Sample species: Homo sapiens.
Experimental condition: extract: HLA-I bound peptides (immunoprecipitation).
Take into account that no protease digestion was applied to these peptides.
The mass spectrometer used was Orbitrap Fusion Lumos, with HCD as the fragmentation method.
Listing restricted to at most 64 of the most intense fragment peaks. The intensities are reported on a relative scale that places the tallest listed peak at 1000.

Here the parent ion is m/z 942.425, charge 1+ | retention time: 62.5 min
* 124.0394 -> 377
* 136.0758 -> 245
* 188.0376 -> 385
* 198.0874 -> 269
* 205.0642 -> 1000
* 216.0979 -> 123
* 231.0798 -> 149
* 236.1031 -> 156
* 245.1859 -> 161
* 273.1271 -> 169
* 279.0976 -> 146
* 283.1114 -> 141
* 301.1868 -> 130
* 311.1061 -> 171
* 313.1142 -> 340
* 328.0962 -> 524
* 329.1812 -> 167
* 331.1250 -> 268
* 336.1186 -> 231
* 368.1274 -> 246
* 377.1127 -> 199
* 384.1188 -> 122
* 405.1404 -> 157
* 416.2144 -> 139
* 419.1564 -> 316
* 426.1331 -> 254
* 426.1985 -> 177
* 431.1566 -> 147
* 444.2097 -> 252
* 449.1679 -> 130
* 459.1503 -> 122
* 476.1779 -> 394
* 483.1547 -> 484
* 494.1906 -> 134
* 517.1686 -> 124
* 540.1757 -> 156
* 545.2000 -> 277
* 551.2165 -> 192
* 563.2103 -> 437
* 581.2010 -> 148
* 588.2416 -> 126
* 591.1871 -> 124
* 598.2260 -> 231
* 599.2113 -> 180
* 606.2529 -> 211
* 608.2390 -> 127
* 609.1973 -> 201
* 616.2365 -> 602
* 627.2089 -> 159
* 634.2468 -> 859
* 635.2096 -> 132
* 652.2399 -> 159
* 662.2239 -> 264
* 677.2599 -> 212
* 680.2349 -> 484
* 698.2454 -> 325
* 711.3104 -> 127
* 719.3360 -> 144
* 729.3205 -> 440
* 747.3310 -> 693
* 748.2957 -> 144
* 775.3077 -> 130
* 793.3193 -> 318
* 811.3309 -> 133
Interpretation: GM(+15.99)YDGSALI, secure, 99%
Formula: C40H63N9O15S
Calculated monoisotopic mass: 941.4164 Da
Backbone bonds with an ion: 7 of 8
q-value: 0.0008
Protein match: Chromodomain-helicase-DNA-binding protein 4 (CHD4, Q14839)
Location: 1038-1046
Protein's organism: Homo sapiens
Neutral mass: 941.418 Da
Stretches of unproven order: G1-M2
Assignments:
245.1859: y2
205.0642: b2
368.1274: b3
483.1547: b4
540.1757: b5
627.2089: b6
698.2454: b7
811.3309: b8
419.1564: b4-CH4SO
476.1779: b5-CH4SO
563.2103: b6-CH4SO
609.1973: b6-H2O
634.2468: b7-CH4SO
680.2349: b7-H2O
747.3310: b8-CH4SO
793.3193: b8-H2O
599.2113: a6
198.0874: int(GSA-H2O)
216.0979: int(GSA)
329.1812: int(GSAL)
331.1250: int(DGSA)
336.1186: int(YDG)
426.1331: int(M(+15.99)YD)
136.0758: Y immonium